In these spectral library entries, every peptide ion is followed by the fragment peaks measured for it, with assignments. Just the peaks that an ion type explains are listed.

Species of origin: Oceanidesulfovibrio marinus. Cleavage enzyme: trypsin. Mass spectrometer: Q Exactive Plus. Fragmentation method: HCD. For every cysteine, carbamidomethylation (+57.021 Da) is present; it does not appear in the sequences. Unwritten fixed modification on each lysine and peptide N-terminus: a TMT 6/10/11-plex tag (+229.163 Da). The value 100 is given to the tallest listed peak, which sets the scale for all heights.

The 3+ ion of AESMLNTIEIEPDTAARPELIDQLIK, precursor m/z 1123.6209
[
(230.170,66) <intact tag>,
(301.207,11) <b1>,
(376.275,100) <y1>,
(430.249,18) <b2>,
(489.358,8) <y2>,
(517.281,9) <b3>,
(648.320,12) <b4>,
(730.501,37) <y4>,
(761.405,14) <b5>,
(849.011,50) <y13++>,
(875.455,9) <b6>,
(955.052,39) <y15++>,
(976.498,9) <b7>,
(1019.575,6) <y16++>,
(1071.568,7) <b8-H2O>,
(1071.697,5) <y7>,
(1076.113,9) <y17++>,
(1089.578,7) <b8>,
(1117.621,10) <precursor-H2O+++>,
(1117.947,32) <precursor-NH3+++>,
(1140.637,8) <y18++>,
(1218.628,11) <b9>,
(1247.698,4) <y20++>,
(1248.203,8) <y20++ M+1>,
(1262.668,6) <b21++>,
(1297.790,8) <y9>,
(1304.727,9) <y21++>,
(1320.174,25) <b22++>,
(1331.705,7) <b10>,
(1361.273,8) <y22++>,
(1460.748,15) <b11>,
(1470.305,6) <y24++>,
(1497.290,7) <b25++>,
(1672.824,9) <b13>
]
Assignment confidence: 99%

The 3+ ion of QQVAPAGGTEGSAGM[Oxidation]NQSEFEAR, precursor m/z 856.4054
[
(102.055,3) <immonium E>,
(141.066,2) <GT-H2O internal>,
(141.102,2) <AP-CO internal>,
(159.076,2) <GT internal>,
(169.097,4) <AP internal>,
(175.119,12) <y1>,
(198.087,4) <QS-H2O internal>,
(205.064,3) <GM[Oxidation] internal>,
(213.087,2) <TE-H2O internal>,
(216.098,3) <QS internal>,
(226.118,7) <PAG internal>,
(230.170,2) <intact tag>,
(231.097,2) <TE internal>,
(243.108,2) <NQ internal>,
(246.156,26) <y2>,
(270.108,3) <GTE-H2O internal>,
(283.139,7) <PAGG internal>,
(288.118,2) <GTE internal>,
(327.129,4) <QSE-H2O internal>,
(345.141,2) <QSE internal>,
(358.228,5) <b1>,
(375.198,13) <y3>,
(384.186,4) <PAGGT internal>,
(390.143,2) <M[Oxidation]NQ internal>,
(486.286,12) <b2>,
(513.230,4) <PAGGTE internal>,
(522.266,19) <y4>,
(557.360,4) <a3>,
(560.755,2) <y10-CH4SO++>,
(564.241,2) <y9++>,
(585.355,31) <b3>,
(592.752,2) <y10++>,
(628.272,2) <y11++>,
(628.395,3) <a4>,
(651.308,8) <y5>,
(656.392,100) <b4>,
(700.303,1) <y13++>,
(720.329,1) <y6-H2O>,
(738.341,23) <y6>,
(753.446,1) <b5>,
(796.487,2) <a6>,
(824.482,18) <b6>,
(849.373,2) <y7-NH3>,
(866.399,7) <y7>,
(881.503,10) <b7>,
(938.524,10) <b8>,
(963.416,2) <y8-NH3>,
(980.443,14) <y8>,
(1021.565,2) <b9-H2O>,
(1039.572,7) <b9>,
(1063.480,3) <y9-CH4SO>,
(1120.502,16) <y10-CH4SO>,
(1127.477,3) <y9>,
(1168.613,7) <b10>,
(1184.499,17) <y10>,
(1191.537,5) <y11-CH4SO>,
(1225.638,4) <b11>,
(1255.537,6) <y11>,
(1278.572,2) <y12-CH4SO>,
(1294.654,1) <b12-H2O>,
(1312.670,4) <b12>,
(1335.590,4) <y13-CH4SO>,
(1342.568,3) <y12>,
(1383.713,3) <b13>,
(1399.589,5) <y13>
]
Assignment confidence: 99%

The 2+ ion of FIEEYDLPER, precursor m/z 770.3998
[
(112.087,2) <immonium R-NH3>,
(120.081,1) <immonium F>,
(136.075,3) <immonium Y>,
(157.108,2) <y1-H2O>,
(158.092,2) <y1-NH3>,
(175.119,36) <y1>,
(199.107,1) <PE-CO internal>,
(227.102,5) <PE internal>,
(230.170,25) <intact tag>,
(279.098,1) <YD internal>,
(349.243,7) <a1>,
(377.238,19) <b1>,
(384.187,19) <y3-NH3>,
(401.214,13) <y3>,
(462.326,3) <a2>,
(490.322,10) <b2>,
(497.272,6) <y4-NH3>,
(514.297,100) <y4>,
(591.366,2) <a3>,
(612.296,1) <y5-NH3>,
(619.364,10) <b3>,
(629.323,1) <y5>,
(720.410,2) <a4>,
(748.406,12) <b4>,
(761.393,3) <precursor-H2O++>,
(792.391,4) <y6>,
(911.469,3) <b5>,
(921.432,5) <y7>,
(1026.498,62) <b6>,
(1050.472,6) <y8>,
(1139.582,12) <b7>,
(1163.554,7) <y9>,
(1365.669,4) <b9>
]
Assignment confidence: 99%